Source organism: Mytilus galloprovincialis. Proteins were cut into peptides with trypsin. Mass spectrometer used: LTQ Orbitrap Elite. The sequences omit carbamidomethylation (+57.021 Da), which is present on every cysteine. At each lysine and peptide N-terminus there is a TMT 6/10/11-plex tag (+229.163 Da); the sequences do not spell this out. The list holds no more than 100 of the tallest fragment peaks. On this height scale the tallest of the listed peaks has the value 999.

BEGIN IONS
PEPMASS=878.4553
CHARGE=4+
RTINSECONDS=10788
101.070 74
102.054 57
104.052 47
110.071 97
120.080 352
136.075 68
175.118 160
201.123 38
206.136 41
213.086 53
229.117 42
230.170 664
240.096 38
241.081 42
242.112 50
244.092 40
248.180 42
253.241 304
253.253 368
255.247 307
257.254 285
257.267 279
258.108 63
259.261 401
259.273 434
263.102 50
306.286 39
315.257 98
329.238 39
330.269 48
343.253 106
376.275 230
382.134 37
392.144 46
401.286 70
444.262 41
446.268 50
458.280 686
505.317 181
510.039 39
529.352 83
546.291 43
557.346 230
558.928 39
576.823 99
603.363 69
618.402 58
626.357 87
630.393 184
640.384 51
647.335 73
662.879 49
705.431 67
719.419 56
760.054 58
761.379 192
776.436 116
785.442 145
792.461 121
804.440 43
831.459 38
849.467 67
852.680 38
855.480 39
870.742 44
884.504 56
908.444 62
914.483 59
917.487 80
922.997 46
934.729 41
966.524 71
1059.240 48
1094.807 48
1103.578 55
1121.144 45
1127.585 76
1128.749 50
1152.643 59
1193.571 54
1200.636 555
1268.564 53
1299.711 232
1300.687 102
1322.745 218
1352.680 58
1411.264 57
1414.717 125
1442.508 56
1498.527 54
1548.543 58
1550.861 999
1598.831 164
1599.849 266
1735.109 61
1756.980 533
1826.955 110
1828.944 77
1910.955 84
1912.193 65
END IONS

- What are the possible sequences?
  EKLCYVALDFEQEMSTAASSSSLEK
Chance of being right: 0.99

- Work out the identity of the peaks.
  1550.861 -> b9 | 230.170 -> whole tag | 120.080 -> immonium F | 376.275 -> y1 | 1322.745 -> b7 | 505.317 -> y2 | 792.461 -> y5 | 1826.955 -> b11 | 576.823 -> b5^2 | 626.357 -> b6^2 | 101.070 -> immonium Q | 966.524 -> y7 | 136.075 -> immonium Y | 849.467 -> b10^2 | 705.431 -> y4 | 1152.643 -> b5 | 618.402 -> y3 | 102.054 -> immonium E | 1193.571 -> b16-NH3^2 | 104.052 -> immonium M | 392.144 -> int DFE | 546.291 -> y9-NH3^2
Likely co-fragmented peptide: IDVPMVQDLASLAR, 2+, precursor 878.99. Ions: 175.118 -> y1 | 446.268 -> y4 | 458.280 -> b2 | 557.346 -> b3 | 630.393 -> y6 | 785.442 -> b5 | 884.504 -> b6 | 1103.578 -> y10 | 1127.585 -> b8 | 1200.636 -> y11 | 1299.711 -> y12